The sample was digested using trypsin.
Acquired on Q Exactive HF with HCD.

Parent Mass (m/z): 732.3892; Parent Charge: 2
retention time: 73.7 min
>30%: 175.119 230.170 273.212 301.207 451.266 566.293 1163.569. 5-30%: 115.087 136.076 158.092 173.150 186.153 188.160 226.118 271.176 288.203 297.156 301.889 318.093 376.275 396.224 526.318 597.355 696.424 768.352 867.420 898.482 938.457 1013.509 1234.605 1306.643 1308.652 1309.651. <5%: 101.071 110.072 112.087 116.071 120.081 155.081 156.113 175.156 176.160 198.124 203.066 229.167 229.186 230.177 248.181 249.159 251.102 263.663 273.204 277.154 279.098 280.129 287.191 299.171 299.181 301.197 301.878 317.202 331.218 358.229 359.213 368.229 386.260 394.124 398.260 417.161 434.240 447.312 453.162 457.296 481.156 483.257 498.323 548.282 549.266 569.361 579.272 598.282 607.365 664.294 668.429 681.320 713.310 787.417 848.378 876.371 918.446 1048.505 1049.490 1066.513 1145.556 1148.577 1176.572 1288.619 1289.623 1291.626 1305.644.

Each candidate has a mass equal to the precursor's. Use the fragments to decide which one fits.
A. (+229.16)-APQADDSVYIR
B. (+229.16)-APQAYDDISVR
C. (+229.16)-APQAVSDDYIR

C
Matched b and y fragment ions: 13 for A, 9 for B and 18 for C.

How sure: very strong
Fragment assignments: 175.119 y1 | 288.203 y2 | 451.266 y3 | 566.293 y4 | 681.320 y5 | 768.352 y6 | 867.420 y7 | 938.457 y8 | 1066.513 y9 | 1163.569 y10 | 301.207 b1 | 398.260 b2 | 526.318 b3 | 597.355 b4 | 696.424 b5 | 898.482 b7 | 1013.509 b8 | 1176.572 b9 | 158.092 y1-NH3 | 271.176 y2-NH3 | 434.240 y3-NH3 | 548.282 y4-H2O | 549.266 y4-NH3 | 664.294 y5-NH3 | 1048.505 y9-H2O | 1049.490 y9-NH3 | 1145.556 y10-H2O | 273.212 a1 | 498.323 a3 | 569.361 a4 | 668.429 a5 | 1148.577 a9 | 198.124 int(PQ-CO) | 203.066 int(SD) | 226.118 int(PQ) | 249.159 int(YI-CO) | 251.102 int(DY-CO) | 277.154 int(YI) | 279.098 int(DY) | 297.156 int(PQA) | 299.171 int(QAV) | 318.093 int(SDD) | 394.124 int(DDY) | 396.224 int(PQAV) | 417.161 int(VSDD) | 481.156 int(SDDY) | 483.257 int(PQAVS) | 598.282 int(PQAVSD) | 101.071 immonium Q | 112.087 immonium R-NH3 | 136.076 immonium Y | 230.170 intact tag